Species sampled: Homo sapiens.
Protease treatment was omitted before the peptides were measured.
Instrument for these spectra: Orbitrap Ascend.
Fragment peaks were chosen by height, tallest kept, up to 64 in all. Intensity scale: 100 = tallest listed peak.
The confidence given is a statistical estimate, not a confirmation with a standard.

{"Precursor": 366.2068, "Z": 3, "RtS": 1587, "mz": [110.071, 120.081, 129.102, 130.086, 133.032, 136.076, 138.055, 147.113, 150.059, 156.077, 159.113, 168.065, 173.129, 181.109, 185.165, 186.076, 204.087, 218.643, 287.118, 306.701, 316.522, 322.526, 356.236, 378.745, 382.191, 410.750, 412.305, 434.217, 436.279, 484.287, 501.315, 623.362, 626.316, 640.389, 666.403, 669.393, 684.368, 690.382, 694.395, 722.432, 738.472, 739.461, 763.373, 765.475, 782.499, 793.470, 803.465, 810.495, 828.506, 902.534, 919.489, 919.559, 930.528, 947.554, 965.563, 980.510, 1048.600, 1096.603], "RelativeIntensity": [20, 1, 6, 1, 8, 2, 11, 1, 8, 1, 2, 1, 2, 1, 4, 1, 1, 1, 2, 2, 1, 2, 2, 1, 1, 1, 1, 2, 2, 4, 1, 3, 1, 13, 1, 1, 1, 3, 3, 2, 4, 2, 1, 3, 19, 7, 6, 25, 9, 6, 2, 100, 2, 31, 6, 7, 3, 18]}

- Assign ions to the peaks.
  H immonium at 110.071, y(1) at 150.059, a(2) at 185.165, y(2) at 287.118, y(7)-NH3++ at 434.217, b(4) at 484.287, b(5)-NH3 at 623.362, b(5) at 640.389, b(6)-NH3 at 722.432, b(6) at 739.461, a(7) at 782.499, b(7)-NH3 at 793.470, b(7) at 810.495, a(8) at 919.559, b(8)-NH3 at 930.528, b(8) at 947.554, y(8)-NH3 at 980.510, precursor at 1096.603

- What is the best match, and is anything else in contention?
  VIRDRVAHM
Certainty: high, 99%

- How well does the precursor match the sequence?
  From the calculated m/z, 366.2063, an error of +1.3 ppm follows.